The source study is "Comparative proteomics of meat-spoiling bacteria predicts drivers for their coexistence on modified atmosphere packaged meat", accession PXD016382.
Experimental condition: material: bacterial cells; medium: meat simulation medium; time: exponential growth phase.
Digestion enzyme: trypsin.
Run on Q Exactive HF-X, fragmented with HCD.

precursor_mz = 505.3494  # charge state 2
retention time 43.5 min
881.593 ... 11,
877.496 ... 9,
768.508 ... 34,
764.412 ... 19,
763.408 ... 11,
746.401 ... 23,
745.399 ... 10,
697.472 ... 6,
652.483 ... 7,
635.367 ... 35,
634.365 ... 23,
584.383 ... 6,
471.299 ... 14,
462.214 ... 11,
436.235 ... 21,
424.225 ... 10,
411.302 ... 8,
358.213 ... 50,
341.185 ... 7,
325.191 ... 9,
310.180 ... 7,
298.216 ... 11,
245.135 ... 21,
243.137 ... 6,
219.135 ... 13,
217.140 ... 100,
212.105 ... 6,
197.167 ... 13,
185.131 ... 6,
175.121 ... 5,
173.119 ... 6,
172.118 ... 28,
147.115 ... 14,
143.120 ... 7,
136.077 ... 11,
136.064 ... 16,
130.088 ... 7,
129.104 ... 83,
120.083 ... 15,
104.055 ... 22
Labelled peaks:
mz,ion
147.115,y1+
358.213,y3+
471.299,y4+
584.383,y5+
697.472,y6+
768.508,y7+
881.593,y8+
652.483,b6+
129.104,y1-H2O+
130.088,y1-NH3+
341.185,y3-NH3+
298.216,internal-IAL
325.191,internal-LPN
411.302,internal-IALI
Sequence: KIALILPNK
Confidence in the match: confident, 99%
Lower-ranked matches: nothing close
Elemental formula: C48H88N12O11 | Monoisotopic mass: 1008.6696 Da | Matched intensity: 37% | Backbone bonds with an ion: 7 of 8 | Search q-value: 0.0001 | Observed mass: 1008.684 Da | Order not fixed by the main ion series: P7-N8